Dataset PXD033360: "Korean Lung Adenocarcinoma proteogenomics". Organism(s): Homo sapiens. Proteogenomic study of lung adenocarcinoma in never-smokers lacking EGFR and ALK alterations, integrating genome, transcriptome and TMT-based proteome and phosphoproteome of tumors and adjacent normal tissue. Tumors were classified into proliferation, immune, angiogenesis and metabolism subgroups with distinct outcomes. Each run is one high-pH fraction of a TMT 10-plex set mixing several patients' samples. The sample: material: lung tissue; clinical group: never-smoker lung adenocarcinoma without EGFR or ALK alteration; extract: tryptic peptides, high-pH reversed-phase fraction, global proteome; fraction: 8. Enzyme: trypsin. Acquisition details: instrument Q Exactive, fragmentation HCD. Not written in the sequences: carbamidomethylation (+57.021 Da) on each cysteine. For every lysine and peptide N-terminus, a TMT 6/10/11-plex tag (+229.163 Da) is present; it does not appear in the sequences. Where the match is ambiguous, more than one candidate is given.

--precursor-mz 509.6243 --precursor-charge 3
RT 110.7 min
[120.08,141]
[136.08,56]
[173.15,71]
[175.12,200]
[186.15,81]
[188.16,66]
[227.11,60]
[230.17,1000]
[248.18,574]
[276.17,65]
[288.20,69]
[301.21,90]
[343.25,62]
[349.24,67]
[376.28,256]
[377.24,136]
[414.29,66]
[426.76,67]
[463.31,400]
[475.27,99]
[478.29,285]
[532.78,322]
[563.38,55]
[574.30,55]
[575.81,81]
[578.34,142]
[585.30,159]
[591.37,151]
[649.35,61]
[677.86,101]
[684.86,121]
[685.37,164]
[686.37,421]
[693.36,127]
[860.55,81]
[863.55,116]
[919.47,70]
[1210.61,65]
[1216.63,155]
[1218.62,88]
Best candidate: FTISRDDSK
Confidence: 0.50
Other contenders: FTLSRDDSK (0.50)
Precursor neutral mass: 1525.851 Da
Marked peaks, assuming the first:
- cleaved tag, 230.17
- y2+, 463.31
- b7++, 532.78
- b2+, 478.29
- y1+, 376.28
- b3+, 591.37
- y3+, 578.34
- imm F, 120.08
- b1+, 377.24
- y4+, 693.36
- b6++, 475.27
- y8++, 575.81
- y6-NH3+, 919.47
- a1+, 349.24
- a3+, 563.38